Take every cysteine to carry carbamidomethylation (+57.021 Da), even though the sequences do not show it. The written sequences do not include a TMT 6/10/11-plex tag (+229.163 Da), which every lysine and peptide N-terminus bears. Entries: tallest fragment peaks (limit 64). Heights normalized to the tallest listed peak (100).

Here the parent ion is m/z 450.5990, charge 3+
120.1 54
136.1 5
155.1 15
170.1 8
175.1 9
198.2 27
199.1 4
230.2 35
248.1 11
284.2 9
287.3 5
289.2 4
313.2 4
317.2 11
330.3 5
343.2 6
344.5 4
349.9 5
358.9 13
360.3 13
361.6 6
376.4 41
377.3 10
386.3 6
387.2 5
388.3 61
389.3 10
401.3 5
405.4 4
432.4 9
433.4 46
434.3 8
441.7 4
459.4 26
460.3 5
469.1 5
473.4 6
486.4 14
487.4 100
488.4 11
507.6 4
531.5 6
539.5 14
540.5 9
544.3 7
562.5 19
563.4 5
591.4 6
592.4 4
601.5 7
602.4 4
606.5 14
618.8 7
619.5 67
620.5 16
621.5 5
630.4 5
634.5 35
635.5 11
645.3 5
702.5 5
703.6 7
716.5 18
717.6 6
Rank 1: SAVFPGEGK
Confidence: 0.99
Modifications: only the fixed ones
Mass error: -0.4 ppm
Bonds covered: 8 of 8
Observed mass: 1348.775 Da
Order not fixed by the main ion series: none
Peak labels:
487.4 b3
619.5 y4
388.3 b2
120.1 imm. F
433.4 y2
376.4 y1
634.5 b4
459.4 a3 or b7++
562.5 y3
716.5 y5
620.5 y4 isotope
358.9 y5++
360.3 a2
635.5 b4 isotope
488.4 b3 isotope
317.2 b1
389.3 b2 isotope
377.3 y1 isotope
432.4 y6++
434.3 y2 isotope
717.6 y5 isotope
563.4 y3 isotope

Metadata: The sample analysed here came from Homo sapiens. The digestion used trypsin. The instrument was Orbitrap Fusion, and the fragmentation method was HCD. The fragment scans are low resolution (about ±0.5 m/z).